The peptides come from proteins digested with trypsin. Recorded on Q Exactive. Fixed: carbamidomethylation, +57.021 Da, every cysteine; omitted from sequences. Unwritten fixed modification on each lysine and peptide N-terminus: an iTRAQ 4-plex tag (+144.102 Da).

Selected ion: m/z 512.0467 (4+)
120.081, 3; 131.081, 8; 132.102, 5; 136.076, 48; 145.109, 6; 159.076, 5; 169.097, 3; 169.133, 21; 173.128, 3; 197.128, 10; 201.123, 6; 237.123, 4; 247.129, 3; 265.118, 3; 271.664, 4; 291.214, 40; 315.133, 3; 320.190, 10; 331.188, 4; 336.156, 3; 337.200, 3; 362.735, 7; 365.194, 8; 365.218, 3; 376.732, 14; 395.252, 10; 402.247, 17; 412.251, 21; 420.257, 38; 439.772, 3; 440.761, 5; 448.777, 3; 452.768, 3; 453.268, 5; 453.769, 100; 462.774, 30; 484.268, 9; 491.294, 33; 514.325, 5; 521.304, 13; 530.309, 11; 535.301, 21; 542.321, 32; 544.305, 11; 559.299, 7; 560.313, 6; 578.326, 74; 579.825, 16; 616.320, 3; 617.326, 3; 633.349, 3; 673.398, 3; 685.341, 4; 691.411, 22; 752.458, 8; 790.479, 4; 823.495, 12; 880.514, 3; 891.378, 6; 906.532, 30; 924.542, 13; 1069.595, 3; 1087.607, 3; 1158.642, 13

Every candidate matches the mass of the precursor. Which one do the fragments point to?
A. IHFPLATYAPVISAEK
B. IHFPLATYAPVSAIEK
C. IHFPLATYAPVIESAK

Option A: IHFPLATYAPVISAEK.

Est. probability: 0.99
Identified fragments: 291.214 (y1); 420.257 (y2); 491.294 (y3); 578.326 (y4); 691.411 (y5); 790.479 (y6); 395.252 (b2); 542.321 (b3); 271.664 (b3++); 320.190 (b4++); 752.458 (b5); 376.732 (b5++); 823.495 (b6); 412.251 (b6++); 924.542 (b7); 462.774 (b7++); 1087.607 (b8); 544.305 (b8++); 1158.642 (b9); 579.825 (b9++); 402.247 (y2-H2O); 560.313 (y4-H2O); 673.398 (y5-H2O); 337.200 (y5-H2O++); 906.532 (b7-H2O); 453.769 (b7-H2O++); 1069.595 (b8-H2O); 535.301 (b8-H2O++); 514.325 (a3); 131.081 (internal-SA-CO); 159.076 (internal-SA); 169.097 (internal-AP); 169.133 (internal-PV-CO); 173.128 (internal-IS-CO); 197.128 (internal-PV); 201.123 (internal-IS); 237.123 (internal-TY-CO); 265.118 (internal-TY); 336.156 (internal-ATY); 617.326 (internal-PLATYA); 120.081 (imm. F); 136.076 (imm. Y); 145.109 (tag ion)